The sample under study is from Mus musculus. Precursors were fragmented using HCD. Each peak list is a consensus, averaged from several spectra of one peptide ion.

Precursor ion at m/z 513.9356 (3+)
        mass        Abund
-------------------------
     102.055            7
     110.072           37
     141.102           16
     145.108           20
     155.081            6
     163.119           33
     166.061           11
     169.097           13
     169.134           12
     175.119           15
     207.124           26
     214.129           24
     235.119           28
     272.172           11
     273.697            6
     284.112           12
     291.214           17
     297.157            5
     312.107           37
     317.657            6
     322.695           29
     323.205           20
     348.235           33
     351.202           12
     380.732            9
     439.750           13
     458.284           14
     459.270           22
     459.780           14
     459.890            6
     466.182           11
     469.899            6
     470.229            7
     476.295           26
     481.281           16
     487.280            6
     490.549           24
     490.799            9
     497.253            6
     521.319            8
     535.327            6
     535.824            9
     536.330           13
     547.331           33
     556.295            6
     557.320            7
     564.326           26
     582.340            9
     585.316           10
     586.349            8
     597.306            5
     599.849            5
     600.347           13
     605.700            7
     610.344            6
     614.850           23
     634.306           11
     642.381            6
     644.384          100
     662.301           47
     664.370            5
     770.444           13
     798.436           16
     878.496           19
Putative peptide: (+144.10)-S(+79.97)PGPVPHPAQGK(+144.10) (confident, 99%)
Backbone bonds with an ion: 8 of 11 | Protein: Calpain-3 (Capn3, Q64691) | Organism: Mus musculus
What each peak is: 291.21 y1, 348.24 y2, 476.30 y3, 547.33 y4, 644.38 y5, 322.70 y5 2+, 878.50 y7, 439.75 y7 2+, 614.85 y11 2+, 312.11 b1, 466.18 b3, 662.30 b5, 458.28 y3-H2O, 459.27 y3-NH3, 564.33 b5-H3PO4, 798.44 b7-H3PO4, 284.11 a1, 634.31 a5, 481.28 p-H3PO4 3+, 141.10 internal PA-CO, 155.08 internal PG, 169.10 internal PA, 207.12 internal PH-CO, 235.12 internal PH, 297.16 internal PAQ, 351.20 internal PGPV, 585.32 internal PGPVPH, 110.07 H immonium, 145.11 whole tag